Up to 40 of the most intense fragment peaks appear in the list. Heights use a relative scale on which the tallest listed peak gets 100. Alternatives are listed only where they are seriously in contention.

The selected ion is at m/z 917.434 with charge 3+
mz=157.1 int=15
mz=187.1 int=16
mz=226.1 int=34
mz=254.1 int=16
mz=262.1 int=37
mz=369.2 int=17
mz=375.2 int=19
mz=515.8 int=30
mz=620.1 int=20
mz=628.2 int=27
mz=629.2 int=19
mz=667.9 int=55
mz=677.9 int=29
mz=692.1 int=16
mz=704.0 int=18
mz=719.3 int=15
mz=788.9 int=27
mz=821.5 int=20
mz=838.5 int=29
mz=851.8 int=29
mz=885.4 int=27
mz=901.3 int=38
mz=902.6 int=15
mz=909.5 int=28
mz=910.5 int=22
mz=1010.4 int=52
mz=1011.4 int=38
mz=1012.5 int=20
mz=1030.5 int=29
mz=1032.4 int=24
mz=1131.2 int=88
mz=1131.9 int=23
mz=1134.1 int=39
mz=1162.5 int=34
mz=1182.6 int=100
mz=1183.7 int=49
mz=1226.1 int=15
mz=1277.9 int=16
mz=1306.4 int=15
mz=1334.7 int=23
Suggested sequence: EGLSPPSPSHSPQDPQVTAMSGSLSEK (prob. 0.90)
Molecular formula: C115H184N32O44S | Explained intensity: 37% | Bonds covered: 8 of 26 | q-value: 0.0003 | Observed mass: 2749.280 Da
Annotation:
- 187.1: b2
- 369.2: b4-H2O
- 667.9: y13^2
- 821.5: b16^2 or y8-NH3
- 838.5: y8
- 909.5: y9
- 1010.4: y10
- 1011.4: y10 isotope
- 1134.1: y22^2
- 1182.6: y23^2
- 1226.1: y24^2
- 1334.7: y13

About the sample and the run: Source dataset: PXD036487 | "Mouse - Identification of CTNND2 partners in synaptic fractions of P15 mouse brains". The sample is from Mus musculus. Sample conditions: strain: Swiss; material: brain synaptic membrane fraction; time: postnatal day 15. The sample was digested using trypsin. Acquired on Orbitrap Fusion with HCD. Expect fragment mass errors of up to 0.5 m/z.